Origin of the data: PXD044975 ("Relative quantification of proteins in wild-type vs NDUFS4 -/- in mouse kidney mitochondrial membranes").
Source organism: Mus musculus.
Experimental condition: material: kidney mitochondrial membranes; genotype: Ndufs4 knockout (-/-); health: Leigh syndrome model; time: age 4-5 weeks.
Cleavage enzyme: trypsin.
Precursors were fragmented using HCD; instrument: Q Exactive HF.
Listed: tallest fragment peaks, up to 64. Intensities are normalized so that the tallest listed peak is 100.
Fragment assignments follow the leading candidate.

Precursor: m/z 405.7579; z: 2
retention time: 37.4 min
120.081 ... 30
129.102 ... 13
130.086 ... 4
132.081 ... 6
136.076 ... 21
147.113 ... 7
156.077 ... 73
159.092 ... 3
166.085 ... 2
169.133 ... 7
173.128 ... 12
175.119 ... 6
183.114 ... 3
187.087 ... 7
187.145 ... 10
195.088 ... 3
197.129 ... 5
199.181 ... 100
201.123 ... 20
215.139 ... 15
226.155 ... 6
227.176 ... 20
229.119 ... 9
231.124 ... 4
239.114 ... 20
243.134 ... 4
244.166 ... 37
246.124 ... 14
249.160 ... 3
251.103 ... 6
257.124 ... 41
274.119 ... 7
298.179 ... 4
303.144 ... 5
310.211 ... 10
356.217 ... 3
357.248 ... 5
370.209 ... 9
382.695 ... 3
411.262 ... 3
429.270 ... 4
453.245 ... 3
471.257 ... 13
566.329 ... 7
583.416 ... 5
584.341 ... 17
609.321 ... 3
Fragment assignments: y1+ at 156.077, y2+ at 257.124, y3+ at 370.209, y4+ at 471.257, y5+ at 584.341, b2+ at 227.176, y2-H2O+ at 239.114, y4-H2O+ at 453.245, y5-H2O+ at 566.329, a2+ at 199.181, int(LT-CO) at 187.145, int(LT-H2O) at 197.129, int(LT) at 215.139, int(LTLT) at 429.270
Suggested sequence: LILTLTH [99%]
Chemical formula: C38H67N9O10
Calculated mass: 809.5011 Da
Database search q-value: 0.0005
From protein: Fatty acid-binding protein, heart (Fabp3, P11404)
Protein positions: 114-120
Observed mass: 809.501 Da
Residues whose order the peaks leave open: none